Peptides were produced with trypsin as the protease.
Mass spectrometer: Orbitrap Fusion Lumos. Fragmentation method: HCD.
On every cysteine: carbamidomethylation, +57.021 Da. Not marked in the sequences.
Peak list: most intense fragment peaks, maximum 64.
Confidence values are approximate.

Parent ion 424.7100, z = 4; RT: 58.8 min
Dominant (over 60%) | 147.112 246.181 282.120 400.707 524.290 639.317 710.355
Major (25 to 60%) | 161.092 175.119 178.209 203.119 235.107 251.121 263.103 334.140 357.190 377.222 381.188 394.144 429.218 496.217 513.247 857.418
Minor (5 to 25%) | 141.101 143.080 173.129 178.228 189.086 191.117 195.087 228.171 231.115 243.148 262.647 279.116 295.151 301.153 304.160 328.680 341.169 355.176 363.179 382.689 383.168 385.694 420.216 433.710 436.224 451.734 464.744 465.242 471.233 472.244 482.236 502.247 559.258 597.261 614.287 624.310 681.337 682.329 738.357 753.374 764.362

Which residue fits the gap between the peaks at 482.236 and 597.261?
Peak-to-peak difference 115.025; matches aspartate (D), residue mass 115.027.

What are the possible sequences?
TSGHVDK(gg)FADFMVK
Reliability: almost certain, 99%

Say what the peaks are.
147.112 is y1 | 161.092 is a2 | 189.086 is b2 | 195.087 is GH internal | 203.119 is MV-CO internal | 228.171 is y2-H2O | 231.115 is MV internal | 235.107 is DF-CO internal | 246.181 is y2 | 251.121 is FM-CO internal | 262.647 is y4 2+ | 263.103 is DF internal | 279.116 is FM internal | 282.120 is SGH internal | 334.140 is FAD internal | 355.176 is a4 | 377.222 is y3 | 381.188 is SGHV internal | 383.168 is b4 | 394.144 is DFM internal | 429.218 is y7 2+ | 482.236 is b5 | 524.290 is y4 | 597.261 is b6 | 639.317 is y5 | 710.355 is y6 | 857.418 is y7